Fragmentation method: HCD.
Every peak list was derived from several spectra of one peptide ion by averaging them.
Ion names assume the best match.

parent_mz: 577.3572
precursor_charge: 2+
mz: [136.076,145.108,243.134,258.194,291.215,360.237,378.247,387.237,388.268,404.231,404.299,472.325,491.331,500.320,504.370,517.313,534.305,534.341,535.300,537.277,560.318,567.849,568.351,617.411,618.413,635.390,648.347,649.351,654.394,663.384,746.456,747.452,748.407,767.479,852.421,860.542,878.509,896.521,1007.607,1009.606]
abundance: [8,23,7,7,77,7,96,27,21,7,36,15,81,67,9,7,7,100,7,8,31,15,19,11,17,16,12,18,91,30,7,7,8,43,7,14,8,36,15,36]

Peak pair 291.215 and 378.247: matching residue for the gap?
The spacing of 87.032 matches serine (S), whose residue mass is 87.032.

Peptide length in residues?
Peptide length = 7 residues.

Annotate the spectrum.
136.076 -> imm. Y | 145.108 -> cleaved tag | 243.134 -> int(EL) | 258.194 -> b1 | 291.215 -> y1 | 360.237 -> y2-H2O | 378.247 -> y2 | 387.237 -> b2 | 472.325 -> a3 | 491.331 -> y3 | 500.320 -> b3 | 568.351 -> precursor-H2O²⁺ | 635.390 -> a4 | 654.394 -> y4 | 663.384 -> b4 | 767.479 -> y5 | 878.509 -> y6-H2O | 896.521 -> y6

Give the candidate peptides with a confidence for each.
[+144.1021]-LELYLSK[+144.1021]
Certainty: 0.99

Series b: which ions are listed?
b1, b2, b3 and b4.

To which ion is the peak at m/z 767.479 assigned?
The peak at m/z 767.479 comes from y5, that is, the last 5 residues (LYLSK), charge 1+.

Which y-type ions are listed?
y1, y2, y3, y4, y5 and y6.